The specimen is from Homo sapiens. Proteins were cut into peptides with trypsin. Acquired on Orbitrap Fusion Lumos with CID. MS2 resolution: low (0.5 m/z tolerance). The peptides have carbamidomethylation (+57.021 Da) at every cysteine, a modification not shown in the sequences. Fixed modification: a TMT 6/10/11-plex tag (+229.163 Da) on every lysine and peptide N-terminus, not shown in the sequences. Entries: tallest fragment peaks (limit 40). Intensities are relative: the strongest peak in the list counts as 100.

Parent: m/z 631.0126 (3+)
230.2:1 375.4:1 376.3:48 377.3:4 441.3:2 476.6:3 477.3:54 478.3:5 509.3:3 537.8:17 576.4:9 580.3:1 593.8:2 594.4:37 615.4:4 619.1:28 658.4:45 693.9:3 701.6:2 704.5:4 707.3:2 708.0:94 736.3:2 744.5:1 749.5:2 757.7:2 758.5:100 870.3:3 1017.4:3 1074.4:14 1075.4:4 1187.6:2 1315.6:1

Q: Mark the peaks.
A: 376.3 = y1, 477.3 = y2, 576.4 = y3, 704.5 = y5, 707.3 = b5, 870.3 = b6, 1017.4 = b7, 509.3 = b7++, 1074.4 = b8, 537.8 = b8++, 1187.6 = b9, 594.4 = b9++, 1315.6 = b11, 708.0 = b12++, 758.5 = b13++, 615.4 = y4-H2O, 749.5 = b13-H2O++, 658.4 = b11++ or y10++, 377.3 = y1 isotope, 478.3 = y2 isotope, 1075.4 = b8 isotope

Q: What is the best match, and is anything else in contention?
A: {"TGGMMYFGLAGVTK": "confident, 99%"}